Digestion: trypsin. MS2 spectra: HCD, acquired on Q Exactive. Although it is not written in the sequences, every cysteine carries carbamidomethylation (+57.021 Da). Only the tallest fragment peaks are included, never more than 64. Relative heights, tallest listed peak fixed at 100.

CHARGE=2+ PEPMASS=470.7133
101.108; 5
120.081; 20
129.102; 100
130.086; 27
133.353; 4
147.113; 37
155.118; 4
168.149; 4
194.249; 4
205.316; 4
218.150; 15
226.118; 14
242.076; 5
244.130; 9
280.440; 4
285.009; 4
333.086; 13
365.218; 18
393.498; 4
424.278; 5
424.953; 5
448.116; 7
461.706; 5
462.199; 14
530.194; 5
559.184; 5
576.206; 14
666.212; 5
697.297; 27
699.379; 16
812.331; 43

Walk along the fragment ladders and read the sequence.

Precursor m/z 470.7133 at 2+ works out to 939.412 Da neutral mass.

y series, C-terminal residue first, counted from water plus a proton (19.018):
y1 147.113: +128.095 = K
y2 218.150: +71.037 = A
y3 365.218: +147.068 = F
y(n) 697.297: +332.079 = a gap of unknown composition
y(n) 812.331: +115.034 = D
From the end of the y ladder to the whole peptide (MH+): 128.09 = K

b ladder, read from the N-terminal end, beginning with a proton (1.007):
b2 244.130: +243.123 = perhaps D + K, or R + S (order unknown)
b(n) 576.206: +332.076 = a gap of unknown composition
What is left from the last b ion to MH+ less water: 346.20 = a gap of unknown composition

These singly charged ions give only part of the sequence: KD[gap 332.076]FAK.

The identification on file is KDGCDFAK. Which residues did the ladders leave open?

332.076: GC[+57.0215]D, 332.079 by calculation
Whole peptide: calculated 939.412 Da, measured 939.412.

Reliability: 0.99
What each peak is:
129.102  y1-H2O
812.331  y7
147.113  y1
130.086  y1-NH3
697.297  y6
120.081  imm F
365.218  y3
218.150  y2
576.206  b5
462.199  precursor-NH3 2+
226.118  b2-H2O
333.086  DGC internal
244.130  b2
448.116  DGCD internal
559.184  b5-NH3
461.706  precursor-H2O 2+
101.108  a1